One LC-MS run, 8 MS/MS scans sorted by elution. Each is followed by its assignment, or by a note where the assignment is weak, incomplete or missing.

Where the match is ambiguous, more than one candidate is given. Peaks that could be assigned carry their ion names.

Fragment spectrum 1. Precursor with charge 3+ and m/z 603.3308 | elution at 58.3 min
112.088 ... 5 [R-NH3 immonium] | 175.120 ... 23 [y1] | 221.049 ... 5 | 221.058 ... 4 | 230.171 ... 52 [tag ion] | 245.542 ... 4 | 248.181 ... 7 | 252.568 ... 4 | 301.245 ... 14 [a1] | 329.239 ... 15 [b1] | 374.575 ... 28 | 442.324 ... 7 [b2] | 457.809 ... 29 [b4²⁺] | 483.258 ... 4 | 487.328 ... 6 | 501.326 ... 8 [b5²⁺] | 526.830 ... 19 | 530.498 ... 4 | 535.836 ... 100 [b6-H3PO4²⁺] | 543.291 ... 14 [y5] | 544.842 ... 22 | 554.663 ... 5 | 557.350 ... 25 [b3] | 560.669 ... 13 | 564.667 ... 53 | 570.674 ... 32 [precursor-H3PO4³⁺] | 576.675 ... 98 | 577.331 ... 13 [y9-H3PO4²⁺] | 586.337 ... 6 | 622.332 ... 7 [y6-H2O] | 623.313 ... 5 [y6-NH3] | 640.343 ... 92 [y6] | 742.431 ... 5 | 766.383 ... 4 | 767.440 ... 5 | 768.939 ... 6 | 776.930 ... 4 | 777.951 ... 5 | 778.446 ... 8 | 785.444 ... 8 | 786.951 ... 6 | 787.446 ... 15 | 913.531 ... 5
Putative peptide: [TMT6plex]-VLDK[TMT6plex]SS[Phospho]PPPSSR [very strong, 98%]
Calculated monoisotopic mass: 1806.9647 Da | Matched intensity: 55% | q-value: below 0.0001 | Protein: B-cell lymphoma/leukemia 11B (Bcl11b, Q99PV8) | Species: Mus musculus | Measured neutral mass: 1806.971 Da

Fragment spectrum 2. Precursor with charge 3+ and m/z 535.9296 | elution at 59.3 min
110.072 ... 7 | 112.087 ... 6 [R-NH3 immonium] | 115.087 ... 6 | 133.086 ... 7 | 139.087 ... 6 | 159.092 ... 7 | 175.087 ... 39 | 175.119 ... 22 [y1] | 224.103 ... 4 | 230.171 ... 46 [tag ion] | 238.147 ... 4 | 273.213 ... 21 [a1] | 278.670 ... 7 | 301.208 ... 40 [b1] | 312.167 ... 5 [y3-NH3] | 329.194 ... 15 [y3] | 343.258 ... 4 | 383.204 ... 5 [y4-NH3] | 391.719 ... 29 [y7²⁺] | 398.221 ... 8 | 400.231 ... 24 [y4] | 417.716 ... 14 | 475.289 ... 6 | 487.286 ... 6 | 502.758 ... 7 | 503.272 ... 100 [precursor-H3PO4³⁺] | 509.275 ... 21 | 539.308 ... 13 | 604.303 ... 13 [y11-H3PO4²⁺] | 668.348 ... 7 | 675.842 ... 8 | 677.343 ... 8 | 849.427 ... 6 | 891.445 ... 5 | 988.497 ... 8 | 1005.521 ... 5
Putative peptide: [TMT6plex]-APQS[Phospho]MRPEAGPR [strong, 90%]
Calculated monoisotopic mass: 1604.7697 Da | Matched intensity: 60% | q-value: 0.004 | Protein: von Willebrand factor A domain-containing protein 1 (Vwa1, Q8R2Z5) | Species: Mus musculus | Measured neutral mass: 1604.767 Da

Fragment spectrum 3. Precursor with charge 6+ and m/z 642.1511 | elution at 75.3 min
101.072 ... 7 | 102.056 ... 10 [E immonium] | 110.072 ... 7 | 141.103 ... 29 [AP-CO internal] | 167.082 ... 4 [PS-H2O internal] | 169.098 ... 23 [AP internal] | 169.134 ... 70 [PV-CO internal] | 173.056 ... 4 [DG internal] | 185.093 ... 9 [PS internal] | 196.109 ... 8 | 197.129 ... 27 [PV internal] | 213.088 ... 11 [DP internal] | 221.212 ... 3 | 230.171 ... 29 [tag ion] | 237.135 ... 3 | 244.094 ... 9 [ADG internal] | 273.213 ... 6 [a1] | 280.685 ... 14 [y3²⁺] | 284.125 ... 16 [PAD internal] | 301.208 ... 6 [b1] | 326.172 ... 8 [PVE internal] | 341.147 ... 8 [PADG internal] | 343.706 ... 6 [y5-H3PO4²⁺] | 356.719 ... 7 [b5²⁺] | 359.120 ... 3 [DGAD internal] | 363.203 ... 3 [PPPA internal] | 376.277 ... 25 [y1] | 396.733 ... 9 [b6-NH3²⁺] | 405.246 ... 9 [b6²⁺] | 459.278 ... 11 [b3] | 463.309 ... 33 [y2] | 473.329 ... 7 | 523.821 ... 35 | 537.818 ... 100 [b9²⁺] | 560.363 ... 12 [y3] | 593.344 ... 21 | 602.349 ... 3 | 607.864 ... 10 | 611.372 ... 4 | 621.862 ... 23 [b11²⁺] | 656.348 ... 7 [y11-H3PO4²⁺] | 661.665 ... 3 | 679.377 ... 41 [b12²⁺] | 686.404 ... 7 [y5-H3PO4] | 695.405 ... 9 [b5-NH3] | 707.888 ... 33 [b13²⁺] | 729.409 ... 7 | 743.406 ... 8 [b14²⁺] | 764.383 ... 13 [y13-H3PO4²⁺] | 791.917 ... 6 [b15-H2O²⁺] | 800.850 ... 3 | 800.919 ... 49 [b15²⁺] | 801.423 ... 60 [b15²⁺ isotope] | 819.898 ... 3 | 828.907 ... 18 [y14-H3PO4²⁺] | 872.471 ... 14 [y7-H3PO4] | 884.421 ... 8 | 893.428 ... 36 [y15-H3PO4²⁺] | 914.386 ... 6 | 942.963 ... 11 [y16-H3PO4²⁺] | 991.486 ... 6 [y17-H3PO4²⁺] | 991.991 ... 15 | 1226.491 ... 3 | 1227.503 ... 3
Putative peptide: [TMT6plex]-ASAPRPPPAPADGADPAPVEESEARPDGEGS[Phospho]PSK[TMT6plex] [very strong, 99%]
Calculated monoisotopic mass: 3846.8467 Da | Matched intensity: 84% | Protein: Breakpoint cluster region protein (Bcr, Q6PAJ1) | Species: Mus musculus | Measured neutral mass: 3846.863 Da

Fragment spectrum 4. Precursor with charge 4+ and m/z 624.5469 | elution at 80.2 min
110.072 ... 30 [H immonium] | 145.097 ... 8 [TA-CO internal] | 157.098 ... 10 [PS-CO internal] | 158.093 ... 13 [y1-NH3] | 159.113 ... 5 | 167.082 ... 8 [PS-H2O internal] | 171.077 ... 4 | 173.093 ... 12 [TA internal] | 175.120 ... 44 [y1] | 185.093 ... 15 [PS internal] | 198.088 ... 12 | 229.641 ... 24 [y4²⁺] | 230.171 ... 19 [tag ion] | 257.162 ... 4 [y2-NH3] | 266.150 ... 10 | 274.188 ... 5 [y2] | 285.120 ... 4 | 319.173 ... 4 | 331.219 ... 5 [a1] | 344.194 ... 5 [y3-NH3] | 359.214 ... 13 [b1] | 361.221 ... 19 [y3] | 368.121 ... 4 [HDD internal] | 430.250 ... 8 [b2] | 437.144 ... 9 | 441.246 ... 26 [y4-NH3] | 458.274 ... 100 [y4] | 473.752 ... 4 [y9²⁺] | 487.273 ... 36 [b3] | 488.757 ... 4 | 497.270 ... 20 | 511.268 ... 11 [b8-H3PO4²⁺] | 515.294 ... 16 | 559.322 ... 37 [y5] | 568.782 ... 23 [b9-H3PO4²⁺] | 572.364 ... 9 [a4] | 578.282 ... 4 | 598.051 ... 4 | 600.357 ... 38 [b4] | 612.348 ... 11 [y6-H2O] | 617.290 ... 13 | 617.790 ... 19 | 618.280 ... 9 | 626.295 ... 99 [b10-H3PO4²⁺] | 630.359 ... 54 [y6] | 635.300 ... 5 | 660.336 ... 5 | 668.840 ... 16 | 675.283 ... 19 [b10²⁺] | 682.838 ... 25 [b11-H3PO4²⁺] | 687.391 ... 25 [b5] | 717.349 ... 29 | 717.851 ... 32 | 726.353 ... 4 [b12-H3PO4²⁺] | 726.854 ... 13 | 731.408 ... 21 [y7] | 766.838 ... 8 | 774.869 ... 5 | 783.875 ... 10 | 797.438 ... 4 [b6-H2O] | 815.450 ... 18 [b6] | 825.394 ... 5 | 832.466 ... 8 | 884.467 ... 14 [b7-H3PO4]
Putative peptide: [TMT6plex]-EAGLSQS[Phospho]HDDLSNTTATPSVR [strong, 95%]
Calculated monoisotopic mass: 2494.1540 Da | Matched intensity: 75% | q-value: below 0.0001 | Measured neutral mass: 2494.158 Da

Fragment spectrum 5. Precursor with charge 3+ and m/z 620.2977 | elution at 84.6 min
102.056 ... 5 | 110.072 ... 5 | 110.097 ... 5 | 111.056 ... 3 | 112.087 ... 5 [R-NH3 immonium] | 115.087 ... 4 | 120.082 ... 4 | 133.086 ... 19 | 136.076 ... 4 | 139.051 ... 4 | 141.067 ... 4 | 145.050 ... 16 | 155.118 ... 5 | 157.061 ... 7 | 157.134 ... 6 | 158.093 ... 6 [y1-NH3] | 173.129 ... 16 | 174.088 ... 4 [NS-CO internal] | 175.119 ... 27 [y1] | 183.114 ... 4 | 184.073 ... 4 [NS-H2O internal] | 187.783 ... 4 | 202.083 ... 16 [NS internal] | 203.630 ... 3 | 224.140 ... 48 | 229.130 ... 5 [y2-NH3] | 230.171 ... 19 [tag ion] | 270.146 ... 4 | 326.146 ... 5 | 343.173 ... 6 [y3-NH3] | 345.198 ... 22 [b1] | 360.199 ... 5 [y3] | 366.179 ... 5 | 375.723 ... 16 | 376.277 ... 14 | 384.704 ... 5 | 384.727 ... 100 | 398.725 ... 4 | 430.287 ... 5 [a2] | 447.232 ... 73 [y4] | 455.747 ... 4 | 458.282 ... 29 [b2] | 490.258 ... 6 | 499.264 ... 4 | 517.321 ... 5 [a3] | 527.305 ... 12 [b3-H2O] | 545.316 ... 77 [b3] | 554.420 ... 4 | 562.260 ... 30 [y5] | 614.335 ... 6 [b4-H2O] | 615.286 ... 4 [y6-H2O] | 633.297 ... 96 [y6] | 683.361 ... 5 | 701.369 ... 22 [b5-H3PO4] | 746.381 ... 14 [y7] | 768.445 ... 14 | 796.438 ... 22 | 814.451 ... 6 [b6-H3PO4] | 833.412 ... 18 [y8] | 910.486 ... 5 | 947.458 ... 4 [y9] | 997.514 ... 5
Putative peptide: [TMT6plex]-DISSS[Phospho]LNSLADSNAR [weak, 50%] or [TMT6plex]-DISS[Phospho]SLNSLADSNAR [weak, 45%]
Protein: Metastasis-associated protein MTA2 (Mta2, Q9R190) | Species: Mus musculus | Measured neutral mass: 1857.871 Da

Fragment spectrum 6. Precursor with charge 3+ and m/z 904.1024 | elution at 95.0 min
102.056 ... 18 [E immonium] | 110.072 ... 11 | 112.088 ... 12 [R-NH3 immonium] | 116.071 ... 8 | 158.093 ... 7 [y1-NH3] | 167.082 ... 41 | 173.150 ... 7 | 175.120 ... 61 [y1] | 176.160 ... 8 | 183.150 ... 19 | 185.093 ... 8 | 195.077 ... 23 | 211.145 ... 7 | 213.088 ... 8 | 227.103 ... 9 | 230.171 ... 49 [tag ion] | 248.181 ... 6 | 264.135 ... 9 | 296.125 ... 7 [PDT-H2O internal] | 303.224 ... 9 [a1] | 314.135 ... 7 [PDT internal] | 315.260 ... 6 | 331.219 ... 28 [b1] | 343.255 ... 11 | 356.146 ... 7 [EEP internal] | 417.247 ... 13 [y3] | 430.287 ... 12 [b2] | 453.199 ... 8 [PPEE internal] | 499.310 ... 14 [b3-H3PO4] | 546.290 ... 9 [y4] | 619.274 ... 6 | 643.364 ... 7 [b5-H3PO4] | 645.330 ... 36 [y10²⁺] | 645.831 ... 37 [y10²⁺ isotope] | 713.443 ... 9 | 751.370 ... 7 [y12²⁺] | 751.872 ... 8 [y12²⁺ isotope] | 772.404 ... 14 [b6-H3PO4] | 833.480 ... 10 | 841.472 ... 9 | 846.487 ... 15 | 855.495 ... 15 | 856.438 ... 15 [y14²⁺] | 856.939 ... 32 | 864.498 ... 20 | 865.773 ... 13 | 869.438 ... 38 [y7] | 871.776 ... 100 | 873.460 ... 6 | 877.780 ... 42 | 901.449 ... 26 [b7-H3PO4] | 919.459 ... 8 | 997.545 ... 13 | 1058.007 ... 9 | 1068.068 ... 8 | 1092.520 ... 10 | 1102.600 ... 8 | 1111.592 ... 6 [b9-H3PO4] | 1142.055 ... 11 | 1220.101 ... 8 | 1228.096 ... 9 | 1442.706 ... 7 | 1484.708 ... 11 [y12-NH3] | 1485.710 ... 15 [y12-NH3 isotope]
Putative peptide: [TMT6plex]-TVS[Phospho]GSEEPLPDTYRPPEELER [moderate, 70%] or [TMT6plex]-TVSGS[Phospho]EEPLPDTYRPPEELER [very weak, 30%]
Protein: Opalin (Opalin, Q7M750) | Species: Mus musculus | Measured neutral mass: 2709.285 Da

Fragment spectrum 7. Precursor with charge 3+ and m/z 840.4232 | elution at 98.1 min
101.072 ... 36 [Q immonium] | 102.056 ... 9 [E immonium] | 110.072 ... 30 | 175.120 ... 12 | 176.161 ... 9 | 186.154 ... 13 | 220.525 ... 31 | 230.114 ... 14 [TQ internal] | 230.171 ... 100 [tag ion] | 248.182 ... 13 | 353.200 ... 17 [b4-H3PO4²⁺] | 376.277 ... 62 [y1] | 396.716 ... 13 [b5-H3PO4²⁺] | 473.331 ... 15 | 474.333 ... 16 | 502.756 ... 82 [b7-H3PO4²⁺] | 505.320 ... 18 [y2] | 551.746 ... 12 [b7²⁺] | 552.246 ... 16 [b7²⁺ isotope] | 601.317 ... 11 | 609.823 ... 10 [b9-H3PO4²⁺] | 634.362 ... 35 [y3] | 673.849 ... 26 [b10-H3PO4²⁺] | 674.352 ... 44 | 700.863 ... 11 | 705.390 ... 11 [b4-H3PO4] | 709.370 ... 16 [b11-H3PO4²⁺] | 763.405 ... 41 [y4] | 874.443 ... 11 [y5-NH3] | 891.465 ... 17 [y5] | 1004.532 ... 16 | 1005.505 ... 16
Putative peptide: [TMT6plex]-RSYS[Phospho]SPDITQALQEEEK[TMT6plex] [weak, 60%] or [TMT6plex]-RS[Phospho]YSSPDITQALQEEEK[TMT6plex] [very weak, 20%] or [TMT6plex]-RSYSS[Phospho]PDITQALQEEEK[TMT6plex] [very weak, 15%]
Protein: Ubiquitin carboxyl-terminal hydrolase 8 (Usp8, Q80U87) | Species: Mus musculus | Measured neutral mass: 2518.248 Da

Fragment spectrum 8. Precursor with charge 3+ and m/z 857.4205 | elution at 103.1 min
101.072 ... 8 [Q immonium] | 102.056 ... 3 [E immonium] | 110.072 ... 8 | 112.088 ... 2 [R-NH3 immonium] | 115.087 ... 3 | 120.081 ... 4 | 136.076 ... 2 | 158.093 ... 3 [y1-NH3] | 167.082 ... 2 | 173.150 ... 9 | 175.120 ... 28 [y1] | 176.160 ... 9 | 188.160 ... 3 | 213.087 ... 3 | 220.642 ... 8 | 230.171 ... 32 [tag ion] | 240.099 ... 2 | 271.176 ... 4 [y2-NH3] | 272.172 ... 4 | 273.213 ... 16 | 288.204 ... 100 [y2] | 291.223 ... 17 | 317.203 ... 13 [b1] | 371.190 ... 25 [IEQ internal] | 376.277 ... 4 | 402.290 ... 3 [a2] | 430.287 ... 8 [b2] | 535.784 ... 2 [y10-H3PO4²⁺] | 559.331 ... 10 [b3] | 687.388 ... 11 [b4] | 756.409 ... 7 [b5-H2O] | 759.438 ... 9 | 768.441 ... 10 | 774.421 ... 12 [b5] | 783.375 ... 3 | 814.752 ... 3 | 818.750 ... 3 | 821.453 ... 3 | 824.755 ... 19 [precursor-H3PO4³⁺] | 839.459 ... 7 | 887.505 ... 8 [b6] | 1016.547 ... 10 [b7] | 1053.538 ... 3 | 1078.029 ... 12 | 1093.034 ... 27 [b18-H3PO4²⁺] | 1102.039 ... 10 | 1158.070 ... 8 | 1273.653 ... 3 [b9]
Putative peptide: [TMT6plex]-SIEQSIEQEEGLNRSS[Phospho]ADLR [weak, 50%] or [TMT6plex]-SIEQSIEQEEGLNRS[Phospho]SADLR [weak, 45%]
Protein: Syntaxin-1A (Stx1a, O35526) | Species: Mus musculus | Measured neutral mass: 2569.240 Da

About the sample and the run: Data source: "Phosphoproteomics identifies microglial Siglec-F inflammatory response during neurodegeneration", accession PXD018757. The sample was sourced from Mus musculus. Enzyme: trypsin. Precursors were fragmented using HCD.